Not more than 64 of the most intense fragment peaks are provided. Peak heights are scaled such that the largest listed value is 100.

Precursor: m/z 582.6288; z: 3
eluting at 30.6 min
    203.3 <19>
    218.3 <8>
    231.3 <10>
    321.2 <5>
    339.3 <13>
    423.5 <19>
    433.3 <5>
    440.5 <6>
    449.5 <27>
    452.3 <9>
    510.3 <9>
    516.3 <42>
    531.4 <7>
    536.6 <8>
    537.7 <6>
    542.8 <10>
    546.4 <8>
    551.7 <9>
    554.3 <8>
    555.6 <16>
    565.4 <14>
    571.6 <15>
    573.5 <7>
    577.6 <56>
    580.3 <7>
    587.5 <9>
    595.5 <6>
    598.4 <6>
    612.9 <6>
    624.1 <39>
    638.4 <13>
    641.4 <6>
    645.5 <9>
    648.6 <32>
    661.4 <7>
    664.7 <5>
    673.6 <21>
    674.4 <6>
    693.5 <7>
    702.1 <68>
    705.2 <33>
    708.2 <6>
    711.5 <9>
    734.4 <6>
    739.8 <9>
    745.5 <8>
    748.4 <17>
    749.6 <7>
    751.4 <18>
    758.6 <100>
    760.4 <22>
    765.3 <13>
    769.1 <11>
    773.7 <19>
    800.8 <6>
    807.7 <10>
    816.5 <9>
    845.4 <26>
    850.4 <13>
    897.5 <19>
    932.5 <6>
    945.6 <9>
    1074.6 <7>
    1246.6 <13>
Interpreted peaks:
433.3: y3
546.4: y4
745.5: y6
816.5: y7
945.6: y8
1074.6: y9
595.5: y10 2+
1246.6: y11
624.1: y11 2+
673.6: y12 2+
449.5: y12 3+
702.1: y13 2+
758.6: y14 2+
231.3: b2
648.6: b13-H2O 2+
203.3: a2
Potential peptides:
#1 MVLGVGDEEAAKLEER (secure)
Molecular formula: C73H124N20O27S
Theoretical neutral mass: 1744.8665 Da
Precursor mass error: -1.1 ppm
Explained intensity: 39%
Residues the ladder does not order: M1-V2, A11-K12, E14-R16

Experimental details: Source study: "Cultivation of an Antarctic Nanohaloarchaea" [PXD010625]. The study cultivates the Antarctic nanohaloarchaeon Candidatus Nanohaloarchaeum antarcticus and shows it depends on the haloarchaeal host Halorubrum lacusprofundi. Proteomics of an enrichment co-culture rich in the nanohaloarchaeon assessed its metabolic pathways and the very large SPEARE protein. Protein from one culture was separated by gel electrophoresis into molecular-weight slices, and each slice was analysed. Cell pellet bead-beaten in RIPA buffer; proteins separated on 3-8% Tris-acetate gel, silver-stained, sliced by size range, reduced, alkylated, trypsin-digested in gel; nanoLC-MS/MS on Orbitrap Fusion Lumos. The enzyme used for digestion was trypsin. Spectrometer: Orbitrap Fusion Lumos. MS2 resolution: low (0.5 m/z tolerance).